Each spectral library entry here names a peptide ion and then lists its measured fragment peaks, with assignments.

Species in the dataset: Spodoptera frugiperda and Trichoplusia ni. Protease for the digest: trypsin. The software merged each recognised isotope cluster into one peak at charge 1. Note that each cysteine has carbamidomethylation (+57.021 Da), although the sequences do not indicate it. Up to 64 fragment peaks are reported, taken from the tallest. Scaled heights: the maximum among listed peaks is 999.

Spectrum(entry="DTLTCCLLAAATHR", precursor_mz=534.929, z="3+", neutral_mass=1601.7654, Mz=[110.071, 115.087, 119.082, 120.081, 126.055, 128.107, 129.066, 129.102, 130.086, 133.043, 136.076, 144.065, 147.113, 157.096, 157.133, 158.092, 169.133, 171.076, 171.113, 173.128, 175.119, 178.064, 185.128, 186.123, 187.144, 189.087, 197.128, 199.071, 199.180, 201.123, 205.100, 215.139, 217.081, 233.128, 242.149, 246.126, 251.146, 261.122, 262.085, 274.122, 312.148, 321.067, 331.106, 343.142, 402.282, 413.226, 422.115, 434.151, 444.188, 484.263, 555.299, 609.305, 626.335, 644.392, 715.447, 739.419, 772.361, 852.510, 869.415, 1012.532, 1449.787, 1676.904, 1787.930, 1804.971], rel_int=[348, 75, 165, 421, 112, 96, 78, 281, 122, 235, 247, 443, 229, 113, 132, 72, 86, 85, 189, 488, 597, 119, 91, 108, 271, 457, 94, 160, 133, 152, 82, 147, 303, 97, 176, 93, 75, 87, 160, 75, 103, 136, 88, 91, 124, 190, 102, 148, 83, 298, 609, 164, 999, 82, 99, 602, 92, 308, 171, 330, 72, 147, 100, 84], label=["immonium H", "", "", "", "", "", "", "", "", "immonium C(cam)", "", "", "", "", "internal LA-CO", "y1-NH3", "", "", "", "", "y1", "", "internal LA", "", "internal TL-CO", "a2", "internal TL-H2O", "b2-H2O", "", "", "", "internal TL", "b2", "", "", "internal CL-CO", "", "", "internal TC", "internal CL", "", "internal CC", "", "", "", "y3", "internal TCC", "internal CCL", "", "y4", "y5", "y6-NH3", "y6", "", "", "y7", "", "y8", "", "y9", "", "", "", ""])
Probability correct: 99%

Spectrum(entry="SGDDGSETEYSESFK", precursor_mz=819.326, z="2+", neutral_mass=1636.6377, Mz=[110.071, 117.066, 120.081, 127.050, 129.102, 130.086, 136.076, 145.061, 147.113, 157.061, 173.056, 188.103, 195.089, 199.071, 203.067, 207.113, 213.087, 217.082, 231.061, 231.098, 242.077, 258.090, 260.088, 261.157, 270.072, 286.103, 288.083, 294.182, 296.198, 304.114, 311.099, 329.109, 357.104, 371.120, 374.239, 375.116, 375.170, 375.242, 381.213, 396.116, 414.125, 429.163, 432.137, 465.136, 483.146, 492.246, 501.157, 510.256, 592.225, 597.288, 612.189, 760.351, 871.387, 889.393, 890.382, 972.435, 990.441, 1101.474, 1119.485, 1188.510, 1206.516, 1228.599, 1263.538, 1378.570], rel_int=[84, 295, 162, 91, 329, 260, 162, 902, 512, 171, 201, 187, 88, 153, 101, 76, 76, 171, 207, 136, 250, 98, 960, 264, 112, 108, 312, 395, 140, 92, 99, 169, 261, 105, 103, 378, 256, 194, 766, 93, 197, 76, 82, 79, 166, 119, 107, 308, 84, 816, 81, 821, 128, 343, 138, 99, 999, 225, 459, 74, 378, 100, 411, 152], label=["", "a2", "immonium F", "b2-H2O", "y1-H2O", "y1-NH3", "immonium Y", "b2", "y1", "", "internal GD", "", "", "internal SE-H2O", "internal DD-CO", "", "internal ET-H2O", "internal SE", "internal DD", "internal ET", "b3-H2O", "", "b3", "", "", "internal SES-H2O", "internal GDD", "y2", "", "internal SES", "", "", "b4-H2O", "", "", "b4", "", "", "y3", "", "b5-H2O", "", "b5", "", "", "y4-H2O", "b6-H2O", "y4", "", "y5", "", "y6", "y7-H2O", "y7", "", "y8-H2O", "y8", "y9-H2O", "y9", "y10-H2O", "y10", "", "y11", "y12"])
Probability correct: 99%

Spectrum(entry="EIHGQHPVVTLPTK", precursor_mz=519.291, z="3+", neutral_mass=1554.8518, Mz=[110.072, 129.102, 130.086, 141.066, 147.113, 157.097, 159.077, 169.134, 171.113, 175.119, 185.092, 186.124, 187.071, 187.144, 189.087, 197.129, 199.108, 215.139, 217.082, 248.161, 296.197, 305.135, 323.146, 327.202, 331.125, 345.213, 362.183, 375.235, 379.235, 380.193, 428.177, 432.210, 460.205, 504.279, 547.264, 559.345, 628.331, 633.320, 656.326, 658.416, 674.335, 684.324, 702.331, 757.482, 770.379, 781.371, 822.418, 838.432, 841.416, 852.448, 854.534, 880.444, 940.487, 951.515, 979.510, 1037.513, 1054.528, 1062.551, 1080.560, 1165.553, 1183.566, 1252.588, 1270.601, 1367.655], rel_int=[999, 349, 334, 158, 448, 188, 840, 506, 97, 220, 138, 96, 194, 380, 90, 357, 132, 522, 145, 160, 115, 127, 186, 125, 212, 799, 191, 145, 104, 113, 157, 102, 175, 218, 148, 105, 192, 428, 390, 328, 136, 180, 175, 138, 919, 92, 171, 251, 875, 249, 163, 147, 229, 133, 105, 109, 328, 319, 214, 140, 159, 117, 687, 348], label=["immonium H", "y1-H2O", "y1-NH3", "", "y1", "", "", "", "", "", "", "", "", "", "", "", "", "a2", "", "y2", "internal PVV", "", "internal HGQ", "y3-H2O", "", "y3", "b3-H2O", "", "", "b3", "", "", "internal HGQH", "", "b5-H2O", "y5", "", "", "", "y6", "a6", "b6-H2O", "b6", "y7", "", "b7-H2O", "", "", "", "", "y8", "b8-H2O", "", "", "b9-H2O", "", "", "", "b10-H2O", "", "", "", "", ""])
Probability correct: 99%

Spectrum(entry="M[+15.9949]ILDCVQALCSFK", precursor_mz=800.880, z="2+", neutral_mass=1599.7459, Mz=[120.081, 124.112, 129.102, 130.032, 130.086, 133.043, 136.076, 141.102, 147.113, 169.134, 171.113, 174.067, 175.119, 182.129, 183.113, 185.165, 186.124, 197.128, 199.108, 200.139, 203.121, 213.160, 228.134, 231.116, 233.132, 249.160, 261.127, 276.065, 277.152, 282.181, 294.181, 296.160, 310.213, 329.182, 339.166, 374.210, 381.213, 385.255, 389.149, 397.207, 489.238, 499.266, 516.294, 541.243, 574.228, 581.267, 582.360, 654.326, 663.362, 687.312, 725.364, 750.450, 751.457, 828.461, 836.397, 853.423, 952.490, 1060.593, 1112.522, 1174.637, 1227.548, 1245.674, 1340.635, 1373.731], rel_int=[92, 47, 121, 43, 56, 72, 158, 89, 106, 377, 144, 39, 94, 51, 65, 89, 39, 147, 58, 84, 69, 49, 56, 41, 999, 48, 322, 47, 48, 47, 98, 36, 100, 69, 61, 213, 120, 44, 53, 46, 46, 49, 211, 266, 59, 38, 228, 148, 50, 58, 183, 45, 59, 51, 119, 151, 102, 42, 134, 50, 228, 62, 186, 63], label=["immonium F", "", "y1-H2O", "", "y1-NH3", "immonium C(cam)", "", "", "y1", "", "", "", "", "", "", "", "", "b2-CH4SO", "", "internal VQ-CO", "", "", "internal VQ", "", "a2", "", "b2", "internal DC", "y2-NH3", "", "y2", "", "b3-CH4SO", "", "", "b3", "y3", "", "internal LDC", "", "b4", "", "", "y4", "", "", "", "y5", "", "", "y6", "", "", "", "y7-NH3", "y7", "y8", "", "y9", "", "y10", "", "y11", ""])
Probability correct: 99%